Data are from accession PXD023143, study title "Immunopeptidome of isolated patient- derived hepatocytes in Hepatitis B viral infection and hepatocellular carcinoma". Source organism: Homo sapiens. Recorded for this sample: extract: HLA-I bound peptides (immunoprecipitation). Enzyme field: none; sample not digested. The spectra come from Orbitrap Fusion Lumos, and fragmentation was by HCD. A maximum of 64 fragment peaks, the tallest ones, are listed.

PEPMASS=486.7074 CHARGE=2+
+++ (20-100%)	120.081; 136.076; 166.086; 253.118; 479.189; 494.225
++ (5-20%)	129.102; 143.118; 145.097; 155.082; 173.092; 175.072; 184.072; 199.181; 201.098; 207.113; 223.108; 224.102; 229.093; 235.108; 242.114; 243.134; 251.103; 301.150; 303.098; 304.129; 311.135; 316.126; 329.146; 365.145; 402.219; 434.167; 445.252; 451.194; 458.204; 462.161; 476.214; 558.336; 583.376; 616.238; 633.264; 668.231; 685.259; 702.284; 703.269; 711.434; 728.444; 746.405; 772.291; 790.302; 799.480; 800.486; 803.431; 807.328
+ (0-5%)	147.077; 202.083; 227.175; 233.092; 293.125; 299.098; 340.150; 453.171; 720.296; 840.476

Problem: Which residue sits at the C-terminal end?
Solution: F (phenylalanine).

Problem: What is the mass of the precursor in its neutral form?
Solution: Computed: 971.400 Da. Method: (m/z − 1.00728) × 2.

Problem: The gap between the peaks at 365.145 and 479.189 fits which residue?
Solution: A residue mass of 114.043, that of asparagine (N), matches the observed gap of 114.044.

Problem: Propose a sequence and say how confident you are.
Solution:
- YSNNPGSSF: 99%

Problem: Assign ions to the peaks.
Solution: 120.081 Imm-F, 136.076 Imm-Y, 147.077 SS-CO internal, 155.082 PG internal, 166.086 y1, 175.072 SS internal, 184.072 SN-H2O internal, 201.098 NN-CO internal, 202.083 SN internal, 223.108 a2, 224.102 PGS-H2O internal, 229.093 NN internal, 233.092 b2-H2O, 235.108 y2-H2O, 242.114 PGS internal, 251.103 b2, 253.118 y2, 316.126 SNN internal, 329.146 PGSS internal, 340.150 y3, 365.145 b3, 451.194 a4, 462.161 b4-NH3, 476.214 y5-H2O, 479.189 b4, 494.225 y5, 616.238 b6-NH3, 633.264 b6, 702.284 b7-H2O, 703.269 b7-NH3, 720.296 b7, 790.302 b8-NH3, 807.328 b8
Further peaks fit a co-eluting peptide: ATAGIIGVNR (2+), giving 173.092 b2, 301.150 b4, 445.252 y4, 558.336 y5, 728.444 y7, 799.480 y8